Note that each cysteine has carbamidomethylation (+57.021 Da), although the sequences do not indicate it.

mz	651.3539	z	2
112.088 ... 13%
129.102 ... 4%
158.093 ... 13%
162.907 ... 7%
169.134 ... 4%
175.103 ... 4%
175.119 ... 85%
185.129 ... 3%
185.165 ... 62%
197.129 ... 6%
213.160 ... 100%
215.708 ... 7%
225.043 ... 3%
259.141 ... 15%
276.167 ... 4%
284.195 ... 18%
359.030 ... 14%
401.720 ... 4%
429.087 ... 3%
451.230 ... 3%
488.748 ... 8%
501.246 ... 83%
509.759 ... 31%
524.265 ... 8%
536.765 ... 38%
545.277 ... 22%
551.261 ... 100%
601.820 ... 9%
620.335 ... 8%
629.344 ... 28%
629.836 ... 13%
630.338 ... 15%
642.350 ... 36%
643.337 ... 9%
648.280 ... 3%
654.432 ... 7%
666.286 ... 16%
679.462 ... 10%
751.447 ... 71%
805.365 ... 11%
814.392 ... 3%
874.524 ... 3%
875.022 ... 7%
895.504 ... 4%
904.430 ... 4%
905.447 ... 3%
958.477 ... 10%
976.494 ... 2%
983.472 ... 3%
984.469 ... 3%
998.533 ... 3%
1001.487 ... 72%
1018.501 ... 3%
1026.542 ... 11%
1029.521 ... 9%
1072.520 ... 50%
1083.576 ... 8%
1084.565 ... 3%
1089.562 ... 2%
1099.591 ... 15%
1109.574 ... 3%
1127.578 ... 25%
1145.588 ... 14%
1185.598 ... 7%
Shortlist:
1) VLAPVRDSGMTR | 99%
Monoisotopic mass: 1300.6922 Da; Precursor error: +0.8 ppm; Share of listed intensity explained: 80%; Cleavages seen: 8 of 11; Protein match: Argininosuccinate synthase (argG, Q0RFB2); Location: 141-152; Organism: Frankia alni; Residues the ladder does not order: P4-R6, S8-G9
Annotated peaks: {"551.261": "y5", "213.160": "b2", "175.119": "y1", "501.246": "y9-NH3(2+)", "1001.487": "y9-NH3", "751.447": "b7", "185.165": "a2", "1072.520": "y10-NH3", "536.765": "y10-NH3(2+)", "642.350": "p-H2O(2+)", "509.759": "y9(2+)", "1127.578": "b11", "545.277": "y10(2+)", "284.195": "b3", "666.286": "y6", "259.141": "y2-NH3", "1099.591": "a11", "158.093": "y1-NH3", "112.088": "immonium R-NH3", "805.365": "y7-NH3", "1026.542": "b10", "601.820": "y11(2+)", "1185.598": "y11-NH3", "197.129": "int PV", "169.134": "int PV-CO", "895.504": "b9", "904.430": "y8-NH3", "276.167": "y2", "648.280": "y6-H2O", "1109.574": "b11-H2O", "185.129": "int LA"}

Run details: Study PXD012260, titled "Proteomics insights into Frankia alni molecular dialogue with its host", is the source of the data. Taxonomy: Frankia alni ACN14a. Experimental condition: strain: ACN14a. The digest was prepared with trypsin. Acquisition was done on Q Exactive.